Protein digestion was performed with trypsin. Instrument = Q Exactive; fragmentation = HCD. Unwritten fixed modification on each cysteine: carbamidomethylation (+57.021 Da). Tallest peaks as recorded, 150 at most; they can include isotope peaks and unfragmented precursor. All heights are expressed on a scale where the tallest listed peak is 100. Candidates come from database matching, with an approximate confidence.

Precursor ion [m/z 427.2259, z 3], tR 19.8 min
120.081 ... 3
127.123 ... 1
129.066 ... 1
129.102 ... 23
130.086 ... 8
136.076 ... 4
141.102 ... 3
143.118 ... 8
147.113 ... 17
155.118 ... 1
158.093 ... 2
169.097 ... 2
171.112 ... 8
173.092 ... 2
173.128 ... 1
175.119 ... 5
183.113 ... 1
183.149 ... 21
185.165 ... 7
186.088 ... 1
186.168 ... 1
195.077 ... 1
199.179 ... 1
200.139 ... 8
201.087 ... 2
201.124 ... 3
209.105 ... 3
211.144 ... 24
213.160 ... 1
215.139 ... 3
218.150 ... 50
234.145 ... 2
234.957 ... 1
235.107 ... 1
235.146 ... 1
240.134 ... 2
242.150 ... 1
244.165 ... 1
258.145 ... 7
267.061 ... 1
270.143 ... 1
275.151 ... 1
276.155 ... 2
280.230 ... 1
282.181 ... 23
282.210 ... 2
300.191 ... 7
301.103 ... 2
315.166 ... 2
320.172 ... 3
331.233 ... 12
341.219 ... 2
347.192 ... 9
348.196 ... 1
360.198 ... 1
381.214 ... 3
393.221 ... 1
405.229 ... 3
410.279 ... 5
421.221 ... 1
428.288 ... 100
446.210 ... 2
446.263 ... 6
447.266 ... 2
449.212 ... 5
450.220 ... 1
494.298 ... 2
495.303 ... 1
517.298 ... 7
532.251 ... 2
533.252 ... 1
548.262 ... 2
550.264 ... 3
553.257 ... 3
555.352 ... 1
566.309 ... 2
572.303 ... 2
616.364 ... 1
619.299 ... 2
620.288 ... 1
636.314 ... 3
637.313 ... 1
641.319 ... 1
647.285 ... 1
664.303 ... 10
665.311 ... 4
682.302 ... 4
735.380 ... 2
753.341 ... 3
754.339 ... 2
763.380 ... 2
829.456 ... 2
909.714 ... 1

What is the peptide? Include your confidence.
RYETNVAVAEK, secure

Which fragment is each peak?
y1-H2O: 129.102
y1: 147.113
b5: 664.303
y3: 347.192
y1-NH3: 130.086
y2-H2O: 258.145
y5: 517.298
y4: 446.263
b3: 449.212
imm(Y): 136.076
b5 isotope: 665.311
b2: 320.172
b4: 550.264
a5: 636.314
int VAVA: 341.219
y2: 276.155
y4 isotope: 447.266
int TNV: 315.166
b4-H2O: 532.251
a6: 735.380
b6: 763.380
parent-H2O+++: 421.221
int AVA: 242.150
y3 isotope: 348.196
y6: 616.364
b4-H2O isotope: 533.252
a5 isotope: 637.313
b5-NH3: 647.285

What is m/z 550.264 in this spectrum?
m/z 550.264 is assigned as b4, that is, the first 4 residues (RYET), charge 1+.

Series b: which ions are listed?
b2, b3, b4, b5 and b6.

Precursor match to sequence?
m/z (calc) = 427.2262; error = -0.7 ppm.